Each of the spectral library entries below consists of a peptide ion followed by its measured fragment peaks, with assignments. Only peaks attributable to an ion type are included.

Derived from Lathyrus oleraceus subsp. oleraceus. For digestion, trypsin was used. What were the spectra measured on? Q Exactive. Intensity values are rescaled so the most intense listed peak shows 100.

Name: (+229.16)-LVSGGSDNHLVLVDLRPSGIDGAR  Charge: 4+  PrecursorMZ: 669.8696
BEGIN PEAKS
110.0715 : 69 (imm. H)
112.0872 : 4 (imm. R-NH3)
158.0923 : 9 (y1-NH3)
175.1189 : 22 (y1)
185.1647 : 13 (int(LV-CO))
213.1595 : 13 (int(LV))
223.1543 : 5 (int(HL-CO))
224.1132 : 5 (int(NH-CO))
229.1191 : 3 (int(DL))
230.1700 : 31 (whole tag)
251.1503 : 4 (int(HL))
252.1083 : 4 (int(NH))
270.1920 : 5 (int(LR))
303.1771 : 48 (y3)
315.2589 : 10 (a1)
328.1865 : 5 (int(LVD))
343.2539 : 22 (b1)
414.3281 : 3 (a2)
442.3222 : 18 (b2)
470.2242 : 3 (int(PSGID))
529.3544 : 12 (b3)
586.3765 : 5 (b4)
588.3087 : 3 (y6)
643.3977 : 8 (b5)
675.3422 : 3 (y7)
730.4293 : 5 (b6)
772.3935 : 47 (y8)
845.4561 : 44 (b7)
931.5057 : 6 (a8)
959.4990 : 58 (b8)
1041.5793 : 100 (y10)
1068.5620 : 20 (a9)
1079.5319 : 18 (b9-NH3)
1096.5583 : 30 (b9)
1139.5809 : 5 (y11-NH3)
1209.6361 : 10 (b10)
1368.7555 : 14 (y13)
1467.8268 : 37 (y14)
1580.9158 : 16 (y15)
END PEAKS
Confidence in the match: 0.99

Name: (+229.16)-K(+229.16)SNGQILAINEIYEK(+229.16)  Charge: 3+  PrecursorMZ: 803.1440
BEGIN PEAKS
136.0757 : 2 (imm. Y)
216.0978 : 2 (int(NE-CO))
228.1342 : 2 (int(IN))
230.1702 : 32 (whole tag)
244.0930 : 3 (int(NE))
299.1714 : 2 (int(GQI))
339.1662 : 1 (int(INE-H2O))
357.1766 : 3 (int(INE))
376.2756 : 18 (y1)
394.7544 : 2 (b3++)
505.3181 : 9 (y2)
535.3244 : 1 (b6-NH3++)
587.4302 : 3 (b1)
591.8669 : 2 (b7-NH3++)
627.3874 : 2 (b8-NH3++)
668.3819 : 22 (y3)
749.4615 : 1 (b10++)
781.4636 : 7 (y4)
845.5218 : 9 (b4)
910.5077 : 3 (y5)
945.5870 : 49 (a5)
956.5528 : 3 (b5-NH3)
973.5828 : 100 (b5)
1024.5520 : 5 (y6)
1058.6721 : 23 (a6)
1086.6722 : 63 (b6)
1137.6346 : 1 (y7)
1171.7543 : 3 (a7)
1199.7522 : 41 (b7)
1208.6776 : 1 (y8)
1270.7948 : 29 (b8)
1383.8716 : 3 (b9)
END PEAKS
Confidence in the match: 0.99